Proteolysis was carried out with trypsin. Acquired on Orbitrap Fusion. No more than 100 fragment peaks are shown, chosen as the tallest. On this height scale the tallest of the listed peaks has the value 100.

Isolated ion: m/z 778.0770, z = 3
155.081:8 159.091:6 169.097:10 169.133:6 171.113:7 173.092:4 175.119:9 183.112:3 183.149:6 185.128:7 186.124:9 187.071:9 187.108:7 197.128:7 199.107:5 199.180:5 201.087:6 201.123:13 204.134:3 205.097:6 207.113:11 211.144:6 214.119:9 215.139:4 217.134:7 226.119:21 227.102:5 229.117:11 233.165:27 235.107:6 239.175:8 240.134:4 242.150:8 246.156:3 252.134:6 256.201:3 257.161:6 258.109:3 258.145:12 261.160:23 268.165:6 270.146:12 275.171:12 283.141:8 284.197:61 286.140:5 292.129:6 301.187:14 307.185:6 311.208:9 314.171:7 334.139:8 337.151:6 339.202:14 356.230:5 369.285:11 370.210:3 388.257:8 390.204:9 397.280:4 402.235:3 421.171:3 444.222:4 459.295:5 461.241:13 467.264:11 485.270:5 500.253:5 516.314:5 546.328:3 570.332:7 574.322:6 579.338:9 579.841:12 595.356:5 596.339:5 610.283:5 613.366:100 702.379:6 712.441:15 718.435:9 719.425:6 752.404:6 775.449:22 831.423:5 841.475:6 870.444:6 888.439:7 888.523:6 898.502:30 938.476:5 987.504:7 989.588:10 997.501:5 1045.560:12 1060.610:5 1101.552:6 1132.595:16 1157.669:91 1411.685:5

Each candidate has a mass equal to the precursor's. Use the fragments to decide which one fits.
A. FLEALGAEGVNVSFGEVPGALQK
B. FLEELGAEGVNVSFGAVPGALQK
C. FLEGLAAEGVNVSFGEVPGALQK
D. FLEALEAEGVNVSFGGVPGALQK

A, FLEALGAEGVNVSFGEVPGALQK. The b and y ion matches total 20 for A, 9 for B, 18 for C and 11 for D.

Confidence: confident, 99%
Ion assignments:
226.12  PGA internal
233.17  a(2)
242.15  ALG internal
257.16  y(2)-H2O
258.11  GAE internal
258.15  y(2)-NH3
261.16  b(2)
275.17  y(2)
286.14  EGV internal
292.13  SFG internal
307.19  y(6)^2
314.17  LEA internal
334.14  FGE internal
339.20  PGAL internal
370.21  GVNV internal
388.26  y(3)
390.20  b(3)
421.17  SFGE internal
459.30  y(4)
461.24  b(4)
467.26  PGALQ internal
516.31  y(5)
546.33  a(5)
574.32  b(5)
596.34  y(6)-NH3
613.37  y(6)
702.38  b(7)
712.44  y(7)
831.42  b(8)
841.48  y(8)
870.44  b(9)-H2O
888.44  b(9)
898.50  y(9)
987.50  b(10)
1045.56  y(10)
1101.55  b(11)
1132.60  y(11)